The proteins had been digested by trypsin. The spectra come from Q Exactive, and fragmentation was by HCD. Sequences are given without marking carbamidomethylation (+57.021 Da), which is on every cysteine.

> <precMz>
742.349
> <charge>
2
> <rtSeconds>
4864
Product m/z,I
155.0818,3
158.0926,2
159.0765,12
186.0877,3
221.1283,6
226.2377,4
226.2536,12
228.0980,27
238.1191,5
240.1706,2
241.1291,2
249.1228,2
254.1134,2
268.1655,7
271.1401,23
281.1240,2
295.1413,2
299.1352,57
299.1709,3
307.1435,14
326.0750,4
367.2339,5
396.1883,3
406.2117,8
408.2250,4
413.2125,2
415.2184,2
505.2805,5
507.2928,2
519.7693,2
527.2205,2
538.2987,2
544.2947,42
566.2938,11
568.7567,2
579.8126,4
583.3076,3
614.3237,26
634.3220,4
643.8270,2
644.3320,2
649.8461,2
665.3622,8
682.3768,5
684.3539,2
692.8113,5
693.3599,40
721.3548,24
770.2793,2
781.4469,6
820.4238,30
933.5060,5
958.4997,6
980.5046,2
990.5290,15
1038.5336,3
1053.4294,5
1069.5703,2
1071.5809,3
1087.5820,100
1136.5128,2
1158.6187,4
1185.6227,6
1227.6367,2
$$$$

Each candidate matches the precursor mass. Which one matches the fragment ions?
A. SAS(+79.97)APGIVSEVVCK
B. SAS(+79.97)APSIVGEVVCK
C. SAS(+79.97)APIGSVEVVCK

Choose A, SAS(+79.97)APGIVSEVVCK. Series b and y, matched ions: 14 for A, 11 for B and 12 for C.

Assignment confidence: almost certain, 99%
Annotated peaks: PG internal (155.0818), b2 (159.0765), b3-98 (228.0980), PGI internal (268.1655), b4-98 (299.1352), y2 (307.1435), b3 (326.0750), PGIV internal (367.2339), b5-98 (396.1883), y3 (406.2117), VSEV internal (415.2184), y4 (505.2805), y10^2+ (544.2947), b7-98 (566.2938), y11^2+ (579.8126), PGIVSE internal (583.3076), y12-98^2+ (614.3237), y5 (634.3220), y13-98^2+ (649.8461), b8-98 (665.3622), precursor-98^2+ (693.3599), y6 (721.3548), y7 (820.4238), y8 (933.5060), b11-98 (980.5046), y9 (990.5290), y10-18 (1069.5703), y10 (1087.5820), y11 (1158.6187), y12-98 (1227.6367)